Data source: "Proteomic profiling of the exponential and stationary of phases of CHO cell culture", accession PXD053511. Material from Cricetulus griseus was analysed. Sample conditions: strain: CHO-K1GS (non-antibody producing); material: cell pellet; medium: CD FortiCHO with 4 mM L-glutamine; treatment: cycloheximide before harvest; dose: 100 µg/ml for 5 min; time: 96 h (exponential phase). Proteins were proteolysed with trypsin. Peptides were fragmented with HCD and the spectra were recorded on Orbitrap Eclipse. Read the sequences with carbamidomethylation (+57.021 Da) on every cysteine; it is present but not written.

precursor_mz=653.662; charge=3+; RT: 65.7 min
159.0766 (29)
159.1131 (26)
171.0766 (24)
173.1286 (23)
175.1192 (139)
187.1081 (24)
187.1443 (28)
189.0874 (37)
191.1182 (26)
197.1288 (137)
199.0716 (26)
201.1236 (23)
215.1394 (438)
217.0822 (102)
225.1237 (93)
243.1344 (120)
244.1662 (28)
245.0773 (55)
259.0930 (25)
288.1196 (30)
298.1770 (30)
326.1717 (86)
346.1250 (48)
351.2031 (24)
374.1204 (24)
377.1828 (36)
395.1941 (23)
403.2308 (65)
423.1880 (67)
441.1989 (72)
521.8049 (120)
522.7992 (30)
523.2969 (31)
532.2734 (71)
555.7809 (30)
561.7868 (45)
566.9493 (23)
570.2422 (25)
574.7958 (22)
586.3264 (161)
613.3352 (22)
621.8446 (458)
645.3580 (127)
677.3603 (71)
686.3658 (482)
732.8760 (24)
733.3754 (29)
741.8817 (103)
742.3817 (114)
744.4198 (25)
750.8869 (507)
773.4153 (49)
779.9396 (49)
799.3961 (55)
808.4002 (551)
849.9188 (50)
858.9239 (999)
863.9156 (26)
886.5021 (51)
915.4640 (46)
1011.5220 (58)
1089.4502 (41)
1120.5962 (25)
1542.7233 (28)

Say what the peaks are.
858.92: y14^2; 808.40: y13^2; 750.89: y12^2; 686.37: y11^2; 621.84: y10^2; 215.14: a2; 586.33: y9^2; 175.12: y1; 645.36: y5; 243.13: b2; 521.80: y8^2; 742.38: y12-H2O^2+i; 741.88: y12-H2O^2; 217.08: TD internal; 225.12: b2-H2O; 326.17: b3-H2O; 441.20: b4-H2O; 677.36: y11-H2O^2; 532.27: y4; 403.23: y3; 245.08: DE internal; 799.40: y13-H2O^2; 886.50: y7; 849.92: y14-H2O^2; 773.42: y6; 346.13: TDE internal; 915.46: y15^2; 189.09: TD-CO internal; 199.07: TD-H2O internal; 259.09: EE internal; 570.24: b5-H2O; 374.12: DEE internal; 613.34: y10-NH3^2

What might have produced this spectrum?
* ELTDEEAERLQLEIDR	very strong, 99%

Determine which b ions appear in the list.
b2.

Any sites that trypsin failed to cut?
The sequence shows 1: after R9.

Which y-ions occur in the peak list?
y1, y3, y4, y5, y6, y7, y8, y9, y10, y11, y12, y13, y14 and y15.

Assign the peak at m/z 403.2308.
That peak, m/z 403.2308, is y3: the last 3 residues (IDR), charge 1+.